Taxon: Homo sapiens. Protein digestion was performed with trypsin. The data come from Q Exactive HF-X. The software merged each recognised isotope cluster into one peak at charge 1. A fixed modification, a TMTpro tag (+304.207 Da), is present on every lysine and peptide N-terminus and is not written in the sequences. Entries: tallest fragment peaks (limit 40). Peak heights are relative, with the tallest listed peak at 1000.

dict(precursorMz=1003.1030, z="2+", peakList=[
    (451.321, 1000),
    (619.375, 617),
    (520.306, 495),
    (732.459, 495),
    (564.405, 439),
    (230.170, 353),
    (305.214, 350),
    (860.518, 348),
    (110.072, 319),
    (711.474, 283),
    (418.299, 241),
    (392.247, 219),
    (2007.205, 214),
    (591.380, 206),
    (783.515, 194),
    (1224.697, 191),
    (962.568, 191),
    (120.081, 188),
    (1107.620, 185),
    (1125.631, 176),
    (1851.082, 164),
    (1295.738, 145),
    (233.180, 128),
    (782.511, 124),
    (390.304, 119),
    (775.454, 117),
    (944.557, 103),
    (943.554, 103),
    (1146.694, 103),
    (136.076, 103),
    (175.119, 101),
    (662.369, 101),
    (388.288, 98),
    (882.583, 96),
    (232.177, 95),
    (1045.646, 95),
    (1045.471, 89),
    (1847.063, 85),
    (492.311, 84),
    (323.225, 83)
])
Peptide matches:
* SQVLQTYVAFLK (99%)
PTMs: only the fixed ones | Elemental formula: C82[13C]14H155N17[15N]4O24 | Precursor error: +0.5 ppm | Matched intensity: 58% | Bond coverage: 9 of 11 | Protein's organism: Homo sapiens
What each peak is:
120.081 → immonium F
136.076 → immonium Y
305.214 → tag ion
392.247 → b1
451.321 → y1
492.311 → a2
520.306 → b2
564.405 → y2
591.380 → a3
619.375 → b3
711.474 → y3
732.459 → b4
782.511 → y4
860.518 → b5
943.554 → b6-H2O
944.557 → b6-H2O M+1